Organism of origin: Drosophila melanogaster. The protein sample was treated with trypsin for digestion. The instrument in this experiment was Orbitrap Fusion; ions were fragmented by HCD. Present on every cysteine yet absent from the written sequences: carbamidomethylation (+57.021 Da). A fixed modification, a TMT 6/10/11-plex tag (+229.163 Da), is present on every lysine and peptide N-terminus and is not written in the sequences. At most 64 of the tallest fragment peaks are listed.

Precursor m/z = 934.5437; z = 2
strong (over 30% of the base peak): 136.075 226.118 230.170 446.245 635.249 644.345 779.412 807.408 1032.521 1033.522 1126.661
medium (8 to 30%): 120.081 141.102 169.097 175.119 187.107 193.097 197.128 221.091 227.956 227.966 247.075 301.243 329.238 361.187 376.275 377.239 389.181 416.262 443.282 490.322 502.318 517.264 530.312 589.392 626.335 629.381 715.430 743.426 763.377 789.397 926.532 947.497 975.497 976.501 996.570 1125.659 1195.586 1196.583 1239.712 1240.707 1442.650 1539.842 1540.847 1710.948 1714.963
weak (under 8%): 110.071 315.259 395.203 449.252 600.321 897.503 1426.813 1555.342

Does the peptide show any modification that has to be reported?
The answer is no.

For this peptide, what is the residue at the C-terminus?
Arginine (R).

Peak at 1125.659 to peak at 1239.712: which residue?
A difference of 114.053 is observed; it matches asparagine (N), residue mass 114.043.

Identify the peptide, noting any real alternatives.
VNSVNPGVIITELQR - 99%

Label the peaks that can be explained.
m/z 175.119: y1
m/z 230.170: whole tag
m/z 301.243: a1
m/z 329.238: b1
m/z 416.262: y3
m/z 443.282: b2
m/z 502.318: a3
m/z 530.312: b3
m/z 629.381: b4
m/z 715.430: a5
m/z 743.426: b5
m/z 897.503: b7
m/z 996.570: b8
m/z 1125.659: y10
m/z 1239.712: y11
m/z 1539.842: y14